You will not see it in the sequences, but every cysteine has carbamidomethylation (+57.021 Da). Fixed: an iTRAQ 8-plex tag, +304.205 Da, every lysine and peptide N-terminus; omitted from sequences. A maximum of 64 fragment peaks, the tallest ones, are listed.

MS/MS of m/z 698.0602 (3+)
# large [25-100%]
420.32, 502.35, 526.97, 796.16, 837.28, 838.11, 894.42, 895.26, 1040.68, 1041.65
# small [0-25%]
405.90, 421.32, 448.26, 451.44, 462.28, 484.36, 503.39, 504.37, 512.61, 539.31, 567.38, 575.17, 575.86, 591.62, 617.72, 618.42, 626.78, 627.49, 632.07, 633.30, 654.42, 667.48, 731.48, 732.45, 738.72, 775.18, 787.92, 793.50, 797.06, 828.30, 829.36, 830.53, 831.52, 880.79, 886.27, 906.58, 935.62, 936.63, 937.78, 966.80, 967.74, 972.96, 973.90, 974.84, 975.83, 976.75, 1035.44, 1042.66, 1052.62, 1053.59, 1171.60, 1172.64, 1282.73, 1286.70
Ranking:
- DFSRLEPLVNDLTLR: 0.99
Formula: C86[13C]7H154N25[15N]O28
Precursor error: -2.1 ppm
Share of listed intensity explained: 61%
Protein: Isoform 2 of Inhibitor of nuclear factor kappa-B kinase-interacting protein (Ikbip, Q5EAJ6-2)
Protein positions: 287-301
Observed mass: 2091.159 Da
Order not shown by the fragments: P7-L8, L12-R15
Marked peaks: 502.35 -> y4+ | 731.48 -> y6+ | 830.53 -> y7+ | 1040.68 -> y9+ | 1282.73 -> y11+ | 837.28 -> y14++ | 420.32 -> b1+ | 567.38 -> b2+ | 654.42 -> b3+ | 405.90 -> b4++ | 462.28 -> b5++ | 1052.62 -> b6+ | 526.97 -> b6++ | 632.07 -> b8++ | 738.72 -> b10++ | 796.16 -> b11++ | 484.36 -> y4-H2O+ | 793.50 -> b4-NH3+ | 906.58 -> b5-NH3+ | 539.31 -> a2+ | 421.32 -> b1+ 13C | 503.39 -> y4+ 13C | 732.45 -> y6+ 13C | 831.52 -> y7+ 13C | 1041.65 -> y9+ 13C | 1053.59 -> b6+ 13C

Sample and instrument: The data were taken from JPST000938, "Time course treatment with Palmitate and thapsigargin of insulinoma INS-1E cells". Sampled organism(s): Rattus rattus. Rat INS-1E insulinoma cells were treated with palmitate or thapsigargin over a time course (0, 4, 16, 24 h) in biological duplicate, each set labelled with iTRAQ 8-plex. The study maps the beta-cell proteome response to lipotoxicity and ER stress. Enzyme used for proteolysis: trypsin. These are CID spectra acquired on LTQ Orbitrap Velos. Fragment tolerance: 0.5 m/z.